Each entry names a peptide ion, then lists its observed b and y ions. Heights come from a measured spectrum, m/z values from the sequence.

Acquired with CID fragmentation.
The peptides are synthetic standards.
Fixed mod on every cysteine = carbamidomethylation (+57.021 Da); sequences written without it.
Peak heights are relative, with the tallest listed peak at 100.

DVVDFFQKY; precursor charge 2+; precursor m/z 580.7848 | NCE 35
182.08 20 y1
215.10 42 b2
293.16 3 y4++
310.18 37 y2
314.17 24 b3
429.20 13 b4
438.23 13 y3
473.74 42 y7++
490.25 30 b8++
523.27 2 y8++
723.33 25 b6
732.37 21 y5
847.40 91 y6
851.39 64 b7
946.47 100 y7
979.49 97 b8

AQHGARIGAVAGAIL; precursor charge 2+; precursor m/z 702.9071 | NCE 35
245.19 2 y2
337.16 1 b3
431.74 2 b9++
444.28 2 y5
465.22 1 b5
481.27 7 b10++
516.79 9 b11++
543.35 1 y6
545.30 15 b12++
580.82 100 b13++
603.36 14 y13++
614.39 3 y7
621.32 3 b6
637.36 98 b14++
667.39 2 y14++
671.41 7 y8
734.41 3 b7
791.43 1 b8
862.46 3 b9
940.59 2 y10
961.53 11 b10
1032.57 4 b11
1068.65 5 y12
1160.63 4 b13
1205.71 2 y13

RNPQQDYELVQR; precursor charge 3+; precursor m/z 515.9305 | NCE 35
175.12 15 y1
201.63 2 y3++
248.63 7 b4++
258.17 11 y4++
271.15 12 b2
303.18 41 y2
312.66 16 b5++
322.69 7 y5++
368.20 2 b3
370.18 24 b6++
402.25 93 y3
404.22 22 y6++
451.71 62 b7++
461.74 7 y7++
496.26 18 b4
525.76 7 y8++
572.77 100 b9++
622.31 79 b10++
624.32 10 b5
638.32 6 y10++
644.37 68 y5
686.34 54 b11++
739.35 24 b6
807.44 22 y6
902.41 9 b7
922.46 12 y7
1031.45 10 b8
1050.52 2 y8
1144.54 2 b9

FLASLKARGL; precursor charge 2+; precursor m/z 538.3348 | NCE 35
261.16 31 b2
272.68 4 y5++
329.22 7 y6++
330.71 1 b6++
332.20 9 b3
345.22 7 y3
372.74 20 y7++
408.26 100 y8++
416.26 36 y4
419.23 7 b4
444.28 23 b8++
464.80 34 y9++
472.79 26 b9++
532.31 1 b5
544.36 45 y5
657.44 27 y6
660.41 3 b6
731.45 5 b7
744.47 44 y7
815.51 86 y8
887.55 1 b8
928.59 2 y9
944.57 3 b9

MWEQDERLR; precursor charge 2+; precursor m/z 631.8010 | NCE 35
287.18 14 y4++
288.20 23 y2
318.13 36 b2
344.69 1 y5++
408.72 38 y6++
444.30 38 y3
447.17 17 b3
473.24 15 y7++
488.20 2 b7++
544.75 3 b8++
566.28 32 y8++
573.35 100 y4
575.23 11 b4
688.37 11 y5
690.26 31 b5
816.43 6 y6
819.30 6 b6
945.47 8 y7
975.40 19 b7
1088.48 29 b8
1131.55 1 y8

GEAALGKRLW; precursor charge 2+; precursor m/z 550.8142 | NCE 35
187.07 12 b2
205.10 5 y1
258.11 19 b3
318.18 4 y2
329.15 16 b4
330.20 4 y5++
386.75 16 y6++
392.23 4 b8++
422.26 24 y7++
442.23 7 b5
448.77 8 b9++
457.78 100 y8++
474.28 19 y3
499.25 2 b6
522.30 8 y9++
602.38 14 y4
659.40 94 y5
772.48 39 y6
783.45 7 b8
843.52 10 y7
896.53 6 b9
914.56 7 y8

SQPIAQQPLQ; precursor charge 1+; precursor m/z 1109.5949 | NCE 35
357.21 4 y3
426.23 2 b4
485.27 11 y4
497.27 4 b5
613.33 8 y5
625.33 12 b6
684.37 8 y6
753.39 100 b7
850.44 3 b8
894.50 90 y8
963.53 24 b9

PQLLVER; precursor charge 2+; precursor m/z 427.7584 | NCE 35
175.12 5 y1
226.12 46 b2
304.16 6 y2
315.20 1 y5++
339.20 20 b3
379.23 2 y6++
403.23 13 y3
452.29 5 b4
516.31 35 y4
551.36 3 b5
629.40 100 y5
680.40 4 b6
757.46 14 y6

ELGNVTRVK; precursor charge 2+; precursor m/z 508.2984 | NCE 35
243.13 12 b2
246.18 12 y2
387.24 75 y7++
402.28 25 y3
443.78 75 y8++
503.33 62 y4
602.40 62 y5
716.44 25 y6
770.42 25 b7
773.46 100 y7
869.48 50 b8

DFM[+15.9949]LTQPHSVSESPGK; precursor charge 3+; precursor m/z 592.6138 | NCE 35
263.10 5 b2
388.22 2 y4
410.14 16 b3
464.23 3 y9++
493.72 2 b8++
512.76 48 y10++
523.22 8 b4
576.79 22 y11++
604.29 3 y6
624.27 9 b5
627.31 61 y12++
683.85 85 y13++
694.81 1 b12++
752.33 7 b6
757.37 100 y14++
790.39 2 y8
1024.51 4 y10

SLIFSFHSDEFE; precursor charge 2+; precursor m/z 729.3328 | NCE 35
295.13 47 y2
314.21 26 b3
382.15 3 y6++
416.72 4 b7++
424.17 5 y3
455.68 2 y7++
460.24 2 b8++
461.28 11 b4
499.20 40 y8++
517.75 3 b9++
539.20 4 y4
548.31 9 b5
572.73 6 y9++
582.27 28 b10++
626.23 9 y5
629.27 32 y10++
655.81 93 b11++
685.82 14 y11++
695.38 8 b6
763.29 12 y6
832.44 13 b7
910.36 16 y7
919.47 6 b8
997.39 50 y8
1034.49 13 b9
1144.46 67 y9
1163.54 100 b10
1257.54 19 y10
1310.61 44 b11